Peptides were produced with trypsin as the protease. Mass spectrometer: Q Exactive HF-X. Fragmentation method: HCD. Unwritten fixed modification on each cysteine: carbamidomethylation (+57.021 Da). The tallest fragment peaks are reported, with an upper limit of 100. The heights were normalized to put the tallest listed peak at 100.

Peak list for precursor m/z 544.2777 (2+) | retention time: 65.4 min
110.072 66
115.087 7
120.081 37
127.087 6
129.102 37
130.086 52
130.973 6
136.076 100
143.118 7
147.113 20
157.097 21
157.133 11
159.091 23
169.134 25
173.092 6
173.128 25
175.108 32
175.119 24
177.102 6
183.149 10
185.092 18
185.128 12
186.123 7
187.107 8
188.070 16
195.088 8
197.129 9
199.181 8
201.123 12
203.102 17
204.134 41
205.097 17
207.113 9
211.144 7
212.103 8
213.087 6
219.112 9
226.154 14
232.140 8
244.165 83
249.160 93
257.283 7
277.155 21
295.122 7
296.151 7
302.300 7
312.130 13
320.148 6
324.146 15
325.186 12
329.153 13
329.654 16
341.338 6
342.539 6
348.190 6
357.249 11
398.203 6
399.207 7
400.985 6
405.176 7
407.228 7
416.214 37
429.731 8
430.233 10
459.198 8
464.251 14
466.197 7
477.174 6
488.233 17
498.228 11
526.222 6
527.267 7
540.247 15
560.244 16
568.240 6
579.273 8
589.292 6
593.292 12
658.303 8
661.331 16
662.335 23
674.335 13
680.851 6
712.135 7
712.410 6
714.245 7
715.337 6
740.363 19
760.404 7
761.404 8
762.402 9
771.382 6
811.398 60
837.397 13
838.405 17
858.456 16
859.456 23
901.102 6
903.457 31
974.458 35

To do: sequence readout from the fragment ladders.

From precursor m/z 544.2777 and charge 2+, the neutral mass comes to 1086.541 Da.

Stepping through the y ions from the C-terminus, beginning from water plus a proton (19.018):
y1 147.113: +128.095 = K
y2 244.165: +97.052 = P
y3 407.228: +163.063 = Y
y4 464.251: +57.023 = G
y5 593.292: +129.041 = E
y6 740.363: +147.071 = F
y7 811.398: +71.035 = A
y8 974.458: +163.060 = Y
From the last y ion to the whole peptide (MH+): 113.09 = L/I

Take a proton (1.007) as the start and read the b series from the N-terminus:
b2 277.155: +276.148 = maybe L/I + Y; order not shown
b3 348.190: +71.035 = A

The peptide comes out as IYAFEGYPK, calculated mass 1086.539 Da. The masses do not tell L from I, so that choice is not read from the ladders.

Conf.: 99%
Matched peaks: 120.08 imm F | 129.10 y1-H2O | 130.09 y1-NH3 | 136.08 imm Y | 147.11 y1 | 226.15 y2-H2O | 244.17 y2 | 249.16 a2 | 277.16 b2 | 348.19 b3 | 405.18 internal AFEG | 407.23 y3 | 464.25 y4 | 593.29 y5 | 740.36 y6 | 811.40 y7 | 974.46 y8
Another precursor seems to contribute: VQGHDSSTTGLIHYFQSHR, charge 4, m/z 543.27; its peaks: 175.12 y1 | 399.21 y3 | 527.27 y4 | 674.34 y5 | 837.40 y6